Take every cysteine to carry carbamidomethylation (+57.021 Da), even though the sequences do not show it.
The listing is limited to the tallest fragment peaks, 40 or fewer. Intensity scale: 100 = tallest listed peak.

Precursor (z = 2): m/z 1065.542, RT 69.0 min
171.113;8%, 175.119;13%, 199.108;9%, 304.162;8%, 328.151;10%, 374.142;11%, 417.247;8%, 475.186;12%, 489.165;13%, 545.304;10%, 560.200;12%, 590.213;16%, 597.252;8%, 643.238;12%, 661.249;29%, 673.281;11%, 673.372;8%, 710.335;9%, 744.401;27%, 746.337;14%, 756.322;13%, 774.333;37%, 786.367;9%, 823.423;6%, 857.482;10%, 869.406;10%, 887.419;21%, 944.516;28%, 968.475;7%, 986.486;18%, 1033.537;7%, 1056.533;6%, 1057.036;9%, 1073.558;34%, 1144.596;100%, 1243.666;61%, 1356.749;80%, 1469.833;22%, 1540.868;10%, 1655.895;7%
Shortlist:
1) TPEM(ox)DAILVAESIAQQLER - very high
PTMs: oxidation on M4
Chemical formula: C90H152N24O33S
Theoretical neutral mass: 2129.0674 Da
Explained intensity: 95%
Bonds covered: 16 of 18
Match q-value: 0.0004
Protein: Small ribosomal subunit protein uS3 (rpsC, A0ABT6T9Z9)
Neutral mass: 2129.069 Da
Residues whose order the peaks leave open: T1-P2, A14-Q15
Ion assignments: 171.113 [a(2)]; 175.119 [y(1)]; 199.108 [b(2)]; 304.162 [y(2)]; 328.151 [b(3)]; 417.247 [y(3)]; 475.186 [b(4)]; 489.165 [int PEM(ox)D]; 545.304 [y(4)]; 560.200 [int PEM(ox)DA]; 590.213 [b(5)]; 597.252 [b(6)-CH4SO]; 643.238 [b(6)-H2O]; 661.249 [b(6)]; 710.335 [b(7)-CH4SO]; 744.401 [y(6)]; 746.337 [a(7)]; 756.322 [b(7)-H2O]; 774.333 [b(7)]; 823.423 [b(8)-CH4SO]; 857.482 [y(7)]; 869.406 [b(8)-H2O]; 887.419 [b(8)]; 944.516 [y(8)]; 968.475 [b(9)-H2O]; 986.486 [b(9)]; 1033.537 [precursor-CH4SO^2]; 1056.533 [precursor-H2O^2]; 1057.036 [precursor-NH3^2]; 1073.558 [y(9)]; 1144.596 [y(10)]; 1243.666 [y(11)]; 1356.749 [y(12)]; 1469.833 [y(13)]; 1540.868 [y(14)]; 1655.895 [y(15)]

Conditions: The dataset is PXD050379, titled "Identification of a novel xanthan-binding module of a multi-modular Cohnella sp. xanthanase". Taxonomy: Cohnella sp. The proteins underwent trypsin digestion. MS2 spectra: HCD, acquired on Q Exactive HF.